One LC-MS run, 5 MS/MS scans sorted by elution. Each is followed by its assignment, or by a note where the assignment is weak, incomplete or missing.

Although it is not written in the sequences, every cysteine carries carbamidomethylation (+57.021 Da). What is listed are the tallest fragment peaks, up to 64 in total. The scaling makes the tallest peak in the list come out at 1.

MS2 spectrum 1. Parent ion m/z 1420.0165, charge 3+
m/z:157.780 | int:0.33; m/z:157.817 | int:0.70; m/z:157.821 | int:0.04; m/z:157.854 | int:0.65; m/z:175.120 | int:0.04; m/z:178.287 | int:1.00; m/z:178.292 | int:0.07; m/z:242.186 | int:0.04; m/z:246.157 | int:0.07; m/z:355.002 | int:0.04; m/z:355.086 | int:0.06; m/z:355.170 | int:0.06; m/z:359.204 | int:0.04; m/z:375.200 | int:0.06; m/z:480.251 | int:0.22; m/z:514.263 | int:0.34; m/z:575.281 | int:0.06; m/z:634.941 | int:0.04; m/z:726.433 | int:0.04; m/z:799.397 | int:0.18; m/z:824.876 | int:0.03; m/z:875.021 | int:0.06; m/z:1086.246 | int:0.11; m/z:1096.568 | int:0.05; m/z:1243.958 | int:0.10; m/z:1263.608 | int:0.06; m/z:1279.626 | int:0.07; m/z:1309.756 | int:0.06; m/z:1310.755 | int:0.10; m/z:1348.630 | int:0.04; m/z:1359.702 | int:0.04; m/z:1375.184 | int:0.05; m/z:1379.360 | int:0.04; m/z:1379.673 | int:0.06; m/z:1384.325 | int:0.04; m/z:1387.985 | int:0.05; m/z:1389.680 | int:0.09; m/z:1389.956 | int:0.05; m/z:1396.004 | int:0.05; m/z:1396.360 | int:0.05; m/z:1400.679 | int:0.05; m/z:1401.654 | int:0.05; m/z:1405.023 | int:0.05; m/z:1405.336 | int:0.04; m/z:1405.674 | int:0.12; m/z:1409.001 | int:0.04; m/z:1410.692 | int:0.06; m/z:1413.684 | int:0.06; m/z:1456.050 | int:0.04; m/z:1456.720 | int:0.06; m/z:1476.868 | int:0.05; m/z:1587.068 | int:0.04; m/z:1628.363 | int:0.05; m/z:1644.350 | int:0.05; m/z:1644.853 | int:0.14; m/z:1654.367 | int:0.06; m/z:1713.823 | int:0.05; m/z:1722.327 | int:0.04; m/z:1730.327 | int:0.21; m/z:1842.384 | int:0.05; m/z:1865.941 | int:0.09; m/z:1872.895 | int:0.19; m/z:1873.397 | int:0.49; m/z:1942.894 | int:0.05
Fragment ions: y1 +R at 175.120, y2 +A at 246.157, y3 +E at 375.200, y5 +AE at 575.281, y8^2 +RVE at 480.251, y21^2 at 1279.626, y23^2 +AE at 1379.673, y29^2 at 1730.327, y32^2 +GIN[Deamidated] at 1872.895, b4 at 514.263, b7 +GIN[Deamidated] at 799.397, b12 at 1401.654, b31^2 at 1842.384, b17-18 at 1942.894, y32^2 iso1 at 1873.397
Interpretation: RIEDGIN[Deamidated]QVQCSVAEYPEAITYLLEQYDRVEAEEAR
Reliability: 0.90
Backbone bonds with an ion: 10 of 35

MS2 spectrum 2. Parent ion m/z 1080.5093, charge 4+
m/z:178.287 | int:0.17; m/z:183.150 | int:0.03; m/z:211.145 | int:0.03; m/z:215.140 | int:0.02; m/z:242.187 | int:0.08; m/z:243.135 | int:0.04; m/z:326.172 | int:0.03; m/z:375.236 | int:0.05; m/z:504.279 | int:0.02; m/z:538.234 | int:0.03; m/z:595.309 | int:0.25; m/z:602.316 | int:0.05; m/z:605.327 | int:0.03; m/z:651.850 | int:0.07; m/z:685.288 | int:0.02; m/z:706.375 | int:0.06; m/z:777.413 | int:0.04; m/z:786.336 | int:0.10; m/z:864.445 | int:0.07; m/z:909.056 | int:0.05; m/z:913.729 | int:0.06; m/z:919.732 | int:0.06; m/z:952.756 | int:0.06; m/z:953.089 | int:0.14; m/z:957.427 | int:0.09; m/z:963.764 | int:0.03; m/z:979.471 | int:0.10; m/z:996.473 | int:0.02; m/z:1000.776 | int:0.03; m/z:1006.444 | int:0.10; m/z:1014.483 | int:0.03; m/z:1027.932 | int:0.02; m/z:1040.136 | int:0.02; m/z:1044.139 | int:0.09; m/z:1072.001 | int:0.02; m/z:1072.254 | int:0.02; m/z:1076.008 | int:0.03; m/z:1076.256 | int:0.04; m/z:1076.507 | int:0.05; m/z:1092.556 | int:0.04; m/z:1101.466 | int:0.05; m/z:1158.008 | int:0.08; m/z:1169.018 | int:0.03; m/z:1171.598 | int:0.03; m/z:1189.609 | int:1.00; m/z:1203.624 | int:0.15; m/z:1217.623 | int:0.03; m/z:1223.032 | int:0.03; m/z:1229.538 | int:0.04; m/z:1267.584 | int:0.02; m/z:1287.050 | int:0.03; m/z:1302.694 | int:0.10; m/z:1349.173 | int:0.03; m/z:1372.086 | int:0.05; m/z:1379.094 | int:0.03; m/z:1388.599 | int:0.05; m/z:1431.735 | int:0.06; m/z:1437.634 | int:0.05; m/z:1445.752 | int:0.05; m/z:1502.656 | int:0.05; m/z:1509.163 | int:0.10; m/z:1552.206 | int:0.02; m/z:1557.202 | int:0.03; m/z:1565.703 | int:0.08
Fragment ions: y3 +SLR at 375.236, y4 +E at 504.279, y5 +T at 605.327, y6 +T at 706.375, y7 +A at 777.413, y8 +S at 864.445, y9 +D at 979.471, y10 +L at 1092.556, y11 +P at 1189.609, y11^2 at 595.309, y12 +L at 1302.694, y12^2 at 651.850, y13 +E at 1431.735, b9 at 1014.483, b19^2 at 1027.932, b20^2 +F at 1101.466, b21^2 +I at 1158.008, b22^2 +E[Methyl] at 1229.538, b23^2 +D at 1287.050, b27^2 at 1509.163, b28^2 +L at 1565.703, y11-18 at 1171.598, b6-18 at 685.288, b7-18 at 786.336, b9-18 at 996.473, b25-18^2 at 1379.094, precursor-18^4 at 1076.008, precursor-17^4 at 1076.256, PI-28 internal at 183.150, PI internal at 211.145, TL internal at 215.140, LE internal at 243.135, PLD internal at 326.172, precursor-17^4 iso1 at 1076.507
Interpretation: EPISM[Oxidation]ETPIGDDEDSHLGDFIE[Methyl]DTTLELPLDSATTESLR
Reliability: 0.25
Runners-up: EPISM[Oxidation]ETPIGDDEDSHLGDFIEDTTLE[Methyl]LPLDSATTESLR (prob. 0.10)
Localization is not certain.

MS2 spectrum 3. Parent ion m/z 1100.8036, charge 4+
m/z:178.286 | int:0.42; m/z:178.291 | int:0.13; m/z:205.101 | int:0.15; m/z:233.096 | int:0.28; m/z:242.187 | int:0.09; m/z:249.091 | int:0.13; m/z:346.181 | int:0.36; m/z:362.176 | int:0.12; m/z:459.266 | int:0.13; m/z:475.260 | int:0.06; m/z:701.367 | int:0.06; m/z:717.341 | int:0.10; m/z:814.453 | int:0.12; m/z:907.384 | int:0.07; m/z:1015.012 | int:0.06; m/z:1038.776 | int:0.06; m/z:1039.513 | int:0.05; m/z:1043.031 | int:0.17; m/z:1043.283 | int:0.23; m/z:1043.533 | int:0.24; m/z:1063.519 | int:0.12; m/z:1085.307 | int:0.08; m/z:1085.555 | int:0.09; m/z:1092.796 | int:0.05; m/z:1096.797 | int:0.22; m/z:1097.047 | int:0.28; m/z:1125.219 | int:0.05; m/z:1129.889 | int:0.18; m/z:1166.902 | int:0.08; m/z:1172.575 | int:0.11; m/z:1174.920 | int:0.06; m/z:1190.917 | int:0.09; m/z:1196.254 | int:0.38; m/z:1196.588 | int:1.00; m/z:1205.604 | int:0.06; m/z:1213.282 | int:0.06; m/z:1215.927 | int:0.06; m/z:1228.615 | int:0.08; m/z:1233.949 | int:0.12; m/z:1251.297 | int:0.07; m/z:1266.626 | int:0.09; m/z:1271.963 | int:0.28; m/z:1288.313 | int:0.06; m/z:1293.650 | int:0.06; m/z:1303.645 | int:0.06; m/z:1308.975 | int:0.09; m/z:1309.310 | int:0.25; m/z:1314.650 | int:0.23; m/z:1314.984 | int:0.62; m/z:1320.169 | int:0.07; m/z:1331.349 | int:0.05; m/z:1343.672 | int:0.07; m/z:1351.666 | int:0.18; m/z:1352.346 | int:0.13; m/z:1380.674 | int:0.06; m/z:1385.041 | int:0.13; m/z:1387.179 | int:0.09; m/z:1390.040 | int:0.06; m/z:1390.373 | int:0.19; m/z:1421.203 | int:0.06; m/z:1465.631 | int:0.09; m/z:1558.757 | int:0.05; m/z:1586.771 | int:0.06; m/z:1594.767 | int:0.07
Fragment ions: y11^2 at 717.341, y22^2 at 1351.666, y25^2 +YNH at 1558.757, y25^3 at 1039.513, y28^3 +SIA at 1129.889, y29^3 +Q at 1172.575, y30^3 +A at 1196.254, y31^3 +I at 1233.949, y32^3 +N at 1271.963, y33^3 +Q at 1314.650, y34^3 +L at 1352.346, y35^3 +L at 1390.040, b2 +TM at 233.096, b3 +L at 346.181, b4 +L at 459.266, b6 +QN at 701.367, b7 +I at 814.453, a2 at 205.101, y30^3 iso1 at 1196.588, y33^3 iso1 at 1314.984, y35^3 iso1 at 1390.373
Interpretation: TMLLQNIAQSIAYNHPDCVLMVLLIDERPEE[Methyl]VTEM[Oxidation]QR
Reliability: 0.10
Runners-up: TMLLQNIAQSIAYNHPDCVLMVLLIDERPEEVTE[Methyl]M[Oxidation]QR (prob. 0.10); TMLLQNIAQSIAYNHPDCVLMVLLIDE[Methyl]RPEEVTEM[Oxidation]QR (prob. 0.10); TMLLQNIAQSIAYNHPDCVLMVLLIDERPE[Methyl]EVTEM[Oxidation]QR (prob. 0.10)
Localization is not certain.

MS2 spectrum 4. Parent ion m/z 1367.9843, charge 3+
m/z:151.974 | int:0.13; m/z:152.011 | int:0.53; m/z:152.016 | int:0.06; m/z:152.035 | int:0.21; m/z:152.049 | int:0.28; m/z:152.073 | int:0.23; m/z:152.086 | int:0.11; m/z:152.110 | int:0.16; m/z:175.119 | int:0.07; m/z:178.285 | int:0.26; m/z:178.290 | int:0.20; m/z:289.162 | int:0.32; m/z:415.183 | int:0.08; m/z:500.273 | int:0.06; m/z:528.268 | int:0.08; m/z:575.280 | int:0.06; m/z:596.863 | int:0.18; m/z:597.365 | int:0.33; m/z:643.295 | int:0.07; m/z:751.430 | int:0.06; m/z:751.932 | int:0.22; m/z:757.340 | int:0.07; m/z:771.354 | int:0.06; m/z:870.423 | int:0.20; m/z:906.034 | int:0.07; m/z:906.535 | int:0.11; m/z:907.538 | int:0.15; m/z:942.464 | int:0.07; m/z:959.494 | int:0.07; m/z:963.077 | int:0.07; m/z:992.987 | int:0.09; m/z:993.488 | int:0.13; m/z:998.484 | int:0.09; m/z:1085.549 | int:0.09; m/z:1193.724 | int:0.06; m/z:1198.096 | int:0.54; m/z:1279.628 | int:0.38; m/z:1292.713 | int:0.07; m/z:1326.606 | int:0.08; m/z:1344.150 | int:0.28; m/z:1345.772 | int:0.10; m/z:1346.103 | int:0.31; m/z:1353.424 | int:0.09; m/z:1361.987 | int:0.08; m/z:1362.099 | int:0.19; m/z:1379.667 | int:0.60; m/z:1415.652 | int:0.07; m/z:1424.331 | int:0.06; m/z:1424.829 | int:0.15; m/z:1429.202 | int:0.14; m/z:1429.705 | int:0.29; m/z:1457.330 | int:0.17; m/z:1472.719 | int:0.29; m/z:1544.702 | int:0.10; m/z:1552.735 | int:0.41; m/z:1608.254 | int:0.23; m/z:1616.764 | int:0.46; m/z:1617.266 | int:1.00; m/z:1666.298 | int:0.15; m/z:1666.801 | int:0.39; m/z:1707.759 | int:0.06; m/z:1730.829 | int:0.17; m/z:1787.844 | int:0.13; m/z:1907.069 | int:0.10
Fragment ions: y1 +R at 175.119, y5 at 575.280, y8 +RVE at 959.494, y15^2 at 942.464, y16^2 +T at 992.987, y20^2 at 1198.096, y21^2 +Y at 1279.628, y22^2 +E at 1344.150, y23^2 +A at 1379.667, y24^2 +V at 1429.202, y25^2 +S at 1472.719, y26^2 +C at 1552.735, y27^2 +Q at 1616.764, y28^2 +V at 1666.298, y30^2 +N[Deamidated]Q at 1787.844, b4 at 415.183, b5 +I at 528.268, b6 +N[Deamidated] at 643.295, b7 +Q at 771.354, b8 +V at 870.423, b9 +Q at 998.484, b13 at 1415.652, b14 +E at 1544.702, b15 +Y at 1707.759, y27-17^2 at 1608.254, b12-18 at 1326.606, a5 at 500.273, precursor-18^3 at 1361.987, y16^2 iso1 at 993.488, y24^2 iso1 at 1429.705, y27^2 iso1 at 1617.266, y28^2 iso1 at 1666.801
Interpretation: IEDGIN[Deamidated]QVQCSVAEYPEAITYLLEQYDRVEAEEAR
Reliability: 0.85
Runners-up: IEDGINQ[Deamidated]VQCSVAEYPEAITYLLEQYDRVEAEEAR (prob. 0.10)
Localization is not certain.
Backbone bonds with an ion: 17 of 34

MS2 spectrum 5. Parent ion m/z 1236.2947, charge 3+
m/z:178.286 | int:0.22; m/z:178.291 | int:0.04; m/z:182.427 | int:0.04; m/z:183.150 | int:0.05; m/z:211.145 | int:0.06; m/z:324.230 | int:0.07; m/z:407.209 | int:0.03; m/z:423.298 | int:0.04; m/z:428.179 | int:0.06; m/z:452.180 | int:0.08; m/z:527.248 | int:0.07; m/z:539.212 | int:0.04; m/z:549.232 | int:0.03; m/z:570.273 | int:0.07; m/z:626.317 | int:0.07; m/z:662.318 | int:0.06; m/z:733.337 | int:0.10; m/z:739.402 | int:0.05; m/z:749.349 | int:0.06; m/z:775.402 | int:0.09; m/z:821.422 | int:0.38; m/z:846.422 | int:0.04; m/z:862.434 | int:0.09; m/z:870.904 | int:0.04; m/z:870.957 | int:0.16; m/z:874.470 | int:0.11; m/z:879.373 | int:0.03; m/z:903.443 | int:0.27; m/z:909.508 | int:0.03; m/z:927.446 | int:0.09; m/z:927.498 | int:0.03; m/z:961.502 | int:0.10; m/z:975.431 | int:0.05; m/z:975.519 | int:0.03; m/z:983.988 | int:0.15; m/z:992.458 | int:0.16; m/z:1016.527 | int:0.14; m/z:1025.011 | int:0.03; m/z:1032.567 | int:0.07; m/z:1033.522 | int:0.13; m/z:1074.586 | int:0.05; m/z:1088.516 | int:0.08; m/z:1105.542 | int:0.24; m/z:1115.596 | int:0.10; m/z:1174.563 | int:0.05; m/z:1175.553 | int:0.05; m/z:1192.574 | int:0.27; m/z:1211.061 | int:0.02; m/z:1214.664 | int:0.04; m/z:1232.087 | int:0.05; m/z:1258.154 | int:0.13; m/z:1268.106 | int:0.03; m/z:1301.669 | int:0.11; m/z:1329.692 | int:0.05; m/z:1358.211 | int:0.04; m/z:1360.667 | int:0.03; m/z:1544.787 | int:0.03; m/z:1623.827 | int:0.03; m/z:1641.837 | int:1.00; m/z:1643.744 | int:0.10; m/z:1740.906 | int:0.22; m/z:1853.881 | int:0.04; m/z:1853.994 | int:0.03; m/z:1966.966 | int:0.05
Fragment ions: y3 +MTR at 407.209, y4 +Y at 570.273, y5 +Y at 733.337, y6 +L at 846.422, y7 +G at 903.443, y8 +L at 1016.527, y9 +V at 1115.596, y10 +V at 1214.664, y11 +D at 1329.692, y13 +SQ at 1544.787, y14 +P at 1641.837, y14^2 at 821.422, y15 +V at 1740.906, y15^2 at 870.957, y16 +I at 1853.994, y16^2 at 927.498, y18^2 +PI at 1032.567, y23^2 at 1258.154, y24^2 +S at 1301.669, y25^2 +L at 1358.211, b8 at 879.373, b9 +I at 992.458, b10 +L at 1105.542, b11 +S at 1192.574, b13 +PA at 1360.667, b16 +N[Ammonia-loss]GE at 1643.744, b18 +PI at 1853.881, b19 +I at 1966.966, y14-18 at 1623.827, y17-17^2 at 975.519, b9-17 at 975.431, b10-17 at 1088.516, b11-18 at 1174.563, b11-17 at 1175.553, PI-28 internal at 183.150, PI internal at 211.145, PII internal at 324.230, PIIV internal at 423.298, PSQD internal at 428.179, PAN[Ammonia-loss]GE internal at 452.180, PSQDV internal at 527.248, PAN[Ammonia-loss]GEP internal at 549.232, PSQDVV internal at 626.317
Interpretation: ALMM[Oxidation]STNNILSPAN[Ammonia-loss]GEPIIVPSQDVVLGLYYMTR
Reliability: 0.40
Runners-up: ALM[Oxidation]MSTNNILSPAN[Ammonia-loss]GEPIIVPSQDVVLGLYYMTR (prob. 0.30)
Localization is not certain.

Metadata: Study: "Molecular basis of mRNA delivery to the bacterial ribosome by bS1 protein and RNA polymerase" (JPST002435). Taxon: Escherichia coli. Sample conditions: fraction: peptide SEC fraction 5. The protease used was trypsin. How were the spectra acquired? On Orbitrap Fusion Lumos, using HCD.